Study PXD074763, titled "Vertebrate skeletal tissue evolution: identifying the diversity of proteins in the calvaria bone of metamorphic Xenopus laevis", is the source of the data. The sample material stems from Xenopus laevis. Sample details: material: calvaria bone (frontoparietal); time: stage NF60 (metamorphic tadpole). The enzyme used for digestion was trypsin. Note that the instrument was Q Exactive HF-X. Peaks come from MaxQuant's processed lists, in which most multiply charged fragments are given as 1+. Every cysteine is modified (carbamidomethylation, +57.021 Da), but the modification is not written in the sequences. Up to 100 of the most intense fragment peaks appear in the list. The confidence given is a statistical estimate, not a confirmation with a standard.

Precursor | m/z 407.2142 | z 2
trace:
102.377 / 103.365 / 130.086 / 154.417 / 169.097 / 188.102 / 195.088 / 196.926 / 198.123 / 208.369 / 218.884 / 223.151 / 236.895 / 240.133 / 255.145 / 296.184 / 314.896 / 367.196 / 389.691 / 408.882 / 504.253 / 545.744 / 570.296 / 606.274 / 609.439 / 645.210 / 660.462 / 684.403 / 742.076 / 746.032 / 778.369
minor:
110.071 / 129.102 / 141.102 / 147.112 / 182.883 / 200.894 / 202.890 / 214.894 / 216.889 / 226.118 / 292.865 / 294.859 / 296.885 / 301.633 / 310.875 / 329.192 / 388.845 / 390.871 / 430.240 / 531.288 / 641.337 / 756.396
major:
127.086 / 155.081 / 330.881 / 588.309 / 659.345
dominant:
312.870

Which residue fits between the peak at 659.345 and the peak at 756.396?
A gap of 97.051 fits proline (P), residue mass 97.053.

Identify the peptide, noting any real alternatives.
{"GPAGTTGPR": "99%"}

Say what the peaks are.
127.086 (a2), 155.081 (b2), 198.123 (a3), 226.118 (b3), 255.145 (y2-NH3), 329.192 (y3), 430.240 (y4), 531.288 (y5), 570.296 (y6-H2O), 588.309 (y6), 641.337 (y7-H2O), 659.345 (y7), 756.396 (y8)

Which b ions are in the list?
b2 and b3.

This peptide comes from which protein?
Fibrillar collagen NC1 domain-containing protein (XELAEV_18032976mg, A0A974HDI8), residues 777 to 785; the same sequence is also encoded elsewhere (other genes: 2).

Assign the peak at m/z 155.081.
The peak at m/z 155.081 is b2: the first 2 residues (GP), charge 1+.